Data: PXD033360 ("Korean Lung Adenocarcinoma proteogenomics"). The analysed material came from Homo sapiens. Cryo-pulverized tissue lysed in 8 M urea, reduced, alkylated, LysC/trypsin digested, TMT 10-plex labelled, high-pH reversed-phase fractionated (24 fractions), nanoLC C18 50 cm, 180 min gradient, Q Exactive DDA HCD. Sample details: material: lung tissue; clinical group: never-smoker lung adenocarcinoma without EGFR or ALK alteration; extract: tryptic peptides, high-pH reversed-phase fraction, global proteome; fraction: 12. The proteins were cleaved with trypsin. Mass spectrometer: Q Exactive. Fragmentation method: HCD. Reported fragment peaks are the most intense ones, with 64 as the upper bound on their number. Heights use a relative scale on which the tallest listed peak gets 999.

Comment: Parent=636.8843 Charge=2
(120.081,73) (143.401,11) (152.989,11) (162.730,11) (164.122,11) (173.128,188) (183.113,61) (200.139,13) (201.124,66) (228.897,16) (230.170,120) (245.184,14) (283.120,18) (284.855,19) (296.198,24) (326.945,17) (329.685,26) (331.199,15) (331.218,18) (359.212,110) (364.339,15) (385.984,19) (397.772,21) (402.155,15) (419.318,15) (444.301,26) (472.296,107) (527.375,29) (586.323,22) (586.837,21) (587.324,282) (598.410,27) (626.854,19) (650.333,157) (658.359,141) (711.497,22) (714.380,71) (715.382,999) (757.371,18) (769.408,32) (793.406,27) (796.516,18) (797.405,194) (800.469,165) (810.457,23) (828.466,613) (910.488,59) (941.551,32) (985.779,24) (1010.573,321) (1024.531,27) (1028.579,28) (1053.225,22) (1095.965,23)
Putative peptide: (+229.16)-EIDAGLLSII, 99%
Chemical formula: C55[13C]4H102N11[15N]O18
Theoretical neutral mass: 1271.7540 Da
Mass error: +0.1 ppm
Share of listed intensity explained: 74%
Cleavages seen: 8 of 9
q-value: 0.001
Source protein: Phosphorylase b kinase regulatory subunit alpha, liver isoform (PHKA2, P46019)
Residues: 254-263
Protein's organism: Homo sapiens
Observed mass: 1271.754 Da
Termini: one end was not made by the enzyme
Order not fixed by the main ion series: none
Marked peaks:
173.128: int(LS-28)
183.113: int(LS-18)
201.124: int(LS)
230.170: whole tag
245.184: y2
331.218: a1
359.212: b1
444.301: a2
472.296: b2
587.324: b3
658.359: b4
715.382: b5
800.469: a6
810.457: b6-18
828.466: b6
941.551: b7
1010.573: b8-18
1028.579: b8